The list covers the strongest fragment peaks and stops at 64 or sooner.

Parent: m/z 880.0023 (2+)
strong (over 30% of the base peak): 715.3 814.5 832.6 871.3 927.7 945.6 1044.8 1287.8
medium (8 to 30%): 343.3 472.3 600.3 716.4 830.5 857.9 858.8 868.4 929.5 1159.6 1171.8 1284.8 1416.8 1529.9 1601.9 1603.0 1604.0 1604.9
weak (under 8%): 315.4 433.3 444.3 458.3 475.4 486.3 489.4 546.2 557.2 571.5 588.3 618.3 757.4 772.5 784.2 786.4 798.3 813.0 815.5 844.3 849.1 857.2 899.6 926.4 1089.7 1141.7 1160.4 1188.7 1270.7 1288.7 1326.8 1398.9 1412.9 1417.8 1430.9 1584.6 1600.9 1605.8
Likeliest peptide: [+229.1629]-LEQDVLPFLQTAR, near certain, 99%
Theoretical neutral mass: 1757.9879 Da
Precursor mass error: +1.2 ppm
Intensity explained: 75%
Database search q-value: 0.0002
Protein: Glucosamine-6-phosphate deaminase 1 (PAPYR_3177, A0ABQ8USP2)
Position in protein: 502-514
Identified fragments:
a1+: 315.4
b1+: 343.3
a2+: 444.3
y4-NH3+: 458.3
b2+: 472.3
y4+: 475.4
y5+: 588.3
b3+: 600.3
b4+: 715.3
b4+ isotope: 716.4
b5+: 814.5
y7+: 832.6
precursor-H2O++: 871.3
a6+: 899.6
b6+: 927.7
y8+: 945.6
y9+: 1044.8
y10-H2O+: 1141.7
y10+: 1159.6
b8+: 1171.8
y11-NH3+: 1270.7
b9+: 1284.8
y11+: 1287.8
y11+ isotope: 1288.7
y12-H2O+: 1398.9
b10+: 1412.9
y12+: 1416.8
y12+ isotope: 1417.8

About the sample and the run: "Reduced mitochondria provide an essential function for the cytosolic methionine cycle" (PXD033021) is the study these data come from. The sample under study is from Paratrimastix pyriformis. Digest: trypsin. Fragment spectra were generated by CID and measured on Orbitrap Fusion. Fragment tolerance: 0.5 m/z.